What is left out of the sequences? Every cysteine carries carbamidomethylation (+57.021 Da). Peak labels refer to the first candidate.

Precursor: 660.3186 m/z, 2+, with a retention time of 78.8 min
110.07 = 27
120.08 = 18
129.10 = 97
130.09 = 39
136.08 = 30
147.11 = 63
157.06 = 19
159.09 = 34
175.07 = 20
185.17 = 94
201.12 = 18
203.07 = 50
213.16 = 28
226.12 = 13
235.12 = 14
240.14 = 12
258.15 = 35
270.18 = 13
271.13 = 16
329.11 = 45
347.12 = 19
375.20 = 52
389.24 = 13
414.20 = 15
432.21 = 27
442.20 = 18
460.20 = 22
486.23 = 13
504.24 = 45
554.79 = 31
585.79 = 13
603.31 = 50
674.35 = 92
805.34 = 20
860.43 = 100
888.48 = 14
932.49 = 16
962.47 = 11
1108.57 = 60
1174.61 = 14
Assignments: y1 147.11 | y4 375.20 | y5 504.24 | y6 603.31 | y7 674.35 | y8 860.43 | b2 203.07 | b4 347.12 | b5 460.20 | y1-H2O 129.10 | y1-NH3 130.09 | y5-H2O 486.23 | b4-H2O 329.11 | b5-H2O 442.20 | a2 175.07 | a5 432.21 | internal-SGL-H2O 240.14 | internal-SGL 258.15 | imm. W 159.09
Peptide call: SDSGLWAVEGGNK
Match confidence: near certain, 99%
Alternative assignments: none in contention
Modified residues: none
Molecular formula: C56H86N16O21
Precursor mass error: +5.5 ppm
Explained intensity: 63%
Backbone bonds with an ion: 8 of 12
Protein: Prenylcysteine oxidase 1 (PCYOX1, Q9UHG3)
Protein positions: 243-255
Order not shown by the fragments: S1-D2, S3-G4, G10-N12

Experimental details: Sample organism: Homo sapiens. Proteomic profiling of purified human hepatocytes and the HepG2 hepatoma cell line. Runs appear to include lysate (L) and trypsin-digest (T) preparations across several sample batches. Conditions of this sample: method: Q Exactive, LC-MS/MS. The method of fragmentation was HCD.